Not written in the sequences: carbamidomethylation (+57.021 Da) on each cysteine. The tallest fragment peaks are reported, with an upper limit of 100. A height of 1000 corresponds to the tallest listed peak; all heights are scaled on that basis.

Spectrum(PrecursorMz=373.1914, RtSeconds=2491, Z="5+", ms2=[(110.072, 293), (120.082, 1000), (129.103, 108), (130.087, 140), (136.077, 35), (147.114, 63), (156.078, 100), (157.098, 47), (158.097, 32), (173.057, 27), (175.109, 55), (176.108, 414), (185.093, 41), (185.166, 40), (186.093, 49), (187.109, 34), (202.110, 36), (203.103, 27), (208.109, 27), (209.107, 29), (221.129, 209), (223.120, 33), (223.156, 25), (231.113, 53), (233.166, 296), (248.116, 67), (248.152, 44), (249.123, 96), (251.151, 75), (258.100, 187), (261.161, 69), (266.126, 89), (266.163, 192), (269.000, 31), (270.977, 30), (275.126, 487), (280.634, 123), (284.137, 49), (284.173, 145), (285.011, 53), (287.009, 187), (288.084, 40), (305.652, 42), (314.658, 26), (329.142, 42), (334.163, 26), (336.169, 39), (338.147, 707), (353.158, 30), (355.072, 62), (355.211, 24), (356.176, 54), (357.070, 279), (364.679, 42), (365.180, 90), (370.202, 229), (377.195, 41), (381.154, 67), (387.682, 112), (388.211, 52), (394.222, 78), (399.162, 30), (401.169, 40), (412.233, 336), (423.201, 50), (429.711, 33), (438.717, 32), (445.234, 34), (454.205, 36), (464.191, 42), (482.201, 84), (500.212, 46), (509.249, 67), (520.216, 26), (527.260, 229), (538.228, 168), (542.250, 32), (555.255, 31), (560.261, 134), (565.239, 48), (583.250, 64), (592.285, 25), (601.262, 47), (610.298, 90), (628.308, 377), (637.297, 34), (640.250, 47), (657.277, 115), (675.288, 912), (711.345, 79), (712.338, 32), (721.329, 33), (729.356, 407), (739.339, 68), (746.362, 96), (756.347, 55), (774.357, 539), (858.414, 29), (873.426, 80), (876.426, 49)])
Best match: HHLGDDVVLFTTDGAHK
ID confidence: 0.99
Elemental formula: C82H124N24O26; Mass error: +4.7 ppm; Bonds covered: 15 of 16; From protein: Beta-galactosidase (GLB1, P16278); Location: 209-225
Peak labels: imm. H (110.07); imm. F (120.08); y1-H2O (129.10); y1-NH3 (130.09); y1 (147.11); GD internal (173.06); TT-CO internal (175.11); TT-H2O internal (185.09); TT internal (203.10); FT-CO internal (221.13); b4++ (223.12); HL-CO internal (223.16); FT-H2O internal (231.11); LF-CO internal (233.17); FT internal (249.12); HL internal (251.15); LF internal (261.16); GAH internal (266.13); y2-H2O (266.16); b2 (275.13); b5++ (280.63); y2 (284.17); GDD internal (288.08); y6-H2O++ (305.65); y6++ (314.66); b6-H2O++ (329.14); b6++ (338.15); y3 (355.21); y7-H2O++ (356.18); y7++ (365.18); b3-H2O (370.20); DGAH internal (381.15); b7++ (387.68); b3 (388.21); y4-H2O (394.22); LGDD internal (401.17); y4 (412.23); HLGD internal (423.20); y8-H2O++ (429.71); y8++ (438.72); b4 (445.23); y5-H2O (509.25); y5 (527.26); b5-H2O (542.25); b5 (560.26); y6-H2O (610.30); y6 (628.31); b6-H2O (657.28); b6 (675.29); y7-H2O (711.35); y7 (729.36); a7 (746.36); b7-H2O (756.35); b7 (774.36); b16++ (858.41); b8 (873.43); y8 (876.43)

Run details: Species sampled: Homo sapiens. Digestion enzyme: trypsin. Fragmentation: HCD.